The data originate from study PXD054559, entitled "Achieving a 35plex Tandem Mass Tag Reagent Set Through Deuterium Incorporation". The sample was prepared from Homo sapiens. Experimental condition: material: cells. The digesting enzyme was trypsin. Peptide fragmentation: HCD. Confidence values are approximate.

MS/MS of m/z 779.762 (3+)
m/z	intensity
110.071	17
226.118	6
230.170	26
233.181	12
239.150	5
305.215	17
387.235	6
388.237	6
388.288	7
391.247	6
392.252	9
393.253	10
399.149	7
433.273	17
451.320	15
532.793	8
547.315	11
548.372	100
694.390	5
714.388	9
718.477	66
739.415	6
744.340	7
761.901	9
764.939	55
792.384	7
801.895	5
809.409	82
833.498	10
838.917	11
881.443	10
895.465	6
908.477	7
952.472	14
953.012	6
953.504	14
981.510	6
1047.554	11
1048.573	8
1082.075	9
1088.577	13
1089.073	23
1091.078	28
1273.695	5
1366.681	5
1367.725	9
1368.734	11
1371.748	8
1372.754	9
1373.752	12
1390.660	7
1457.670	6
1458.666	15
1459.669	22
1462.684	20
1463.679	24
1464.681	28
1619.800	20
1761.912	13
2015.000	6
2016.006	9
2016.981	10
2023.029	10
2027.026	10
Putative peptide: [+304.2071]-QNFDVRPQSGAN[+0.9840]GLPK[+304.2071]
Confidence in the match: 99%
Modified residues: a TMTpro tag on the N-terminus, deamidation on N12 and a TMTpro tag on K16
Molecular formula: C90[13C]14H167N25[15N]4O31
Matched intensity: 48%
Backbone bonds with an ion: 11 of 15
Taxon: Homo sapiens
Measured neutral mass: 2336.264 Da
Peak labels:
110.071	17	unknown
226.118	6	int PQ
230.170	26	unknown
233.181	12	unknown
239.150	5	unknown
305.215	17	whole tag
387.235	6	unknown
388.237	6	unknown
388.288	7	unknown
391.247	6	unknown
392.252	9	unknown
393.253	10	unknown
399.149	7	unknown
433.273	17	b1
451.320	15	y1
532.793	8	b6 2+
547.315	11	b2
548.372	100	y2
694.390	5	b3
714.388	9	unknown
718.477	66	y4
739.415	6	unknown
744.340	7	unknown
761.901	9	unknown
764.939	55	y12 2+
792.384	7	b4-NH3
801.895	5	b12-NH3 2+
809.409	82	b4
833.498	10	y5
838.917	11	b13 2+
881.443	10	unknown
895.465	6	b14 2+
908.477	7	b5
952.472	14	unknown
953.012	6	y15 2+
953.504	14	unknown
981.510	6	unknown
1047.554	11	b6-NH3
1048.573	8	unknown
1082.075	9	unknown
1088.577	13	unknown
1089.073	23	unknown
1091.078	28	unknown
1273.695	5	y10
1366.681	5	unknown
1367.725	9	unknown
1368.734	11	unknown
1371.748	8	unknown
1372.754	9	unknown
1373.752	12	unknown
1390.660	7	unknown
1457.670	6	unknown
1458.666	15	unknown
1459.669	22	unknown
1462.684	20	unknown
1463.679	24	unknown
1464.681	28	unknown
1619.800	20	b12
1761.912	13	unknown
2015.000	6	unknown
2016.006	9	unknown
2016.981	10	unknown
2023.029	10	unknown
2027.026	10	unknown